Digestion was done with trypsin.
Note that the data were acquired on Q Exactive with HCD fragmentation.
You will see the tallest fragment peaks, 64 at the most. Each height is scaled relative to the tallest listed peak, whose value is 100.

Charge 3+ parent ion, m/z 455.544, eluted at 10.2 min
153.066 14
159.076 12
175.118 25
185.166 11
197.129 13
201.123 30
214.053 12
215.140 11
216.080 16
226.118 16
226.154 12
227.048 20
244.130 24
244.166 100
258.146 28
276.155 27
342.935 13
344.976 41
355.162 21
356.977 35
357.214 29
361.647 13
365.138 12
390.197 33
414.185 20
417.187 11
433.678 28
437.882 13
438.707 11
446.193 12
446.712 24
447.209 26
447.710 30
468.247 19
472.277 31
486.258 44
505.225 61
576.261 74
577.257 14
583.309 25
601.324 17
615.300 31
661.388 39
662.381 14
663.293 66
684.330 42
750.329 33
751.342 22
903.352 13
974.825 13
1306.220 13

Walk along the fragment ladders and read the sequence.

The precursor ion (m/z 455.544, charge 3+) has a neutral mass of 1363.610 Da.

y series, C-terminal end first, starting from the mass of water plus a proton (19.018):
y2 276.155: +257.137 = possibly E + K, or R + T (order not shown)
y3 390.197: +114.042 = N
y4 505.225: +115.028 = D
y5 576.261: +71.036 = A
y6 663.293: +87.032 = S
y7 750.329: +87.036 = S
Gap between the last y ion and the whole peptide (MH+): 614.29 = a stretch that the mass alone does not identify

b series (read from the N-terminus; start 1.007, a proton):
b2 244.130: +243.123 = possibly D + K, or R + S (order not shown)
b3 357.214: +113.084 = L/I
b4 486.258: +129.044 = E
b5 615.300: +129.042 = E

The steps fix {243.123}LEESSADN{257.137}, where a mass stands for residues that they leave open. Mass does not tell L from I, so L stands for either.

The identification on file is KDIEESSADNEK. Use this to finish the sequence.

- KD: calculated 243.122, observed 243.123
- EK: calculated 257.138, observed 257.137
Peptide mass: 1363.610 Da (calculated).

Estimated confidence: firm
Ion assignments: {"159.076": "int SA", "226.118": "b2-H2O", "244.130": "b2", "258.146": "y2-H2O", "276.155": "y2", "357.214": "b3", "390.197": "y3", "468.247": "b4-H2O", "486.258": "b4", "505.225": "y4", "576.261": "y5", "615.300": "b5", "663.293": "y6", "684.330": "b6-H2O", "750.329": "y7"}